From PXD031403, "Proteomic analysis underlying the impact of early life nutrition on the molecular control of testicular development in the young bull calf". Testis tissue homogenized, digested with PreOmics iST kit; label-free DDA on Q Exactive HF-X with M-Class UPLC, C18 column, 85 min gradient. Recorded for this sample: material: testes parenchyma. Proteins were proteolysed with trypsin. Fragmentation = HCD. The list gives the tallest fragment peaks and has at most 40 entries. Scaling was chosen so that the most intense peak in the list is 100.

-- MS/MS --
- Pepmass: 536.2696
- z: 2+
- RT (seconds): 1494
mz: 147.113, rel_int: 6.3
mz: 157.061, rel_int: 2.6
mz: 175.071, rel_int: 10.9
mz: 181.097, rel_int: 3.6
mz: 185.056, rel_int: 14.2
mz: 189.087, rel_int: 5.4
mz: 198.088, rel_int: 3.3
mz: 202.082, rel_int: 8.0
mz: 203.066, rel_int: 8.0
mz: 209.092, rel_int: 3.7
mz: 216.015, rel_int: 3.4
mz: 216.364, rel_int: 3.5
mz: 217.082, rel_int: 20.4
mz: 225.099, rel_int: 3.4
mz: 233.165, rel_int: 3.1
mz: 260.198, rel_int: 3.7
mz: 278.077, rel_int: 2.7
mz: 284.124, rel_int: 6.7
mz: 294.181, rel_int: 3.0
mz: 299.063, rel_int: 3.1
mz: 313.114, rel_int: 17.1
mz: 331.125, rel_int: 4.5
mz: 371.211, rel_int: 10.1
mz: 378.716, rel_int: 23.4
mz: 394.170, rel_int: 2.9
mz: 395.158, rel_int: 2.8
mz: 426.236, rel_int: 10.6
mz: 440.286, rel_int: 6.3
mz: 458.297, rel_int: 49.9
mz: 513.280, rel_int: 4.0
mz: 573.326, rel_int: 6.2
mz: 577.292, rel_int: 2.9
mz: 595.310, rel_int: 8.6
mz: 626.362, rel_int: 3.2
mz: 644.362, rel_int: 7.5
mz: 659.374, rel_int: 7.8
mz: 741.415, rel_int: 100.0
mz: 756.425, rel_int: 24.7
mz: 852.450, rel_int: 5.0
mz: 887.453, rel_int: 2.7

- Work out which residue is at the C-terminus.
  K = lysine.

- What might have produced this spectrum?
  DSQPADPTLK, 0.99

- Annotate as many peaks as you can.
  y1 (147.113), a2 (175.071), b2-H2O (185.056), b2 (203.066), y2 (260.198), PAD internal (284.124), b3-H2O (313.114), b3 (331.125), y7^2+ (371.211), y8-H2O^2+ (426.236), y4-H2O (440.286), y4 (458.297), y5 (573.326), PADPTL internal (595.310), y6 (644.362), y7 (741.415), y8-NH3 (852.450)

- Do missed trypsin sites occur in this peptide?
  Zero.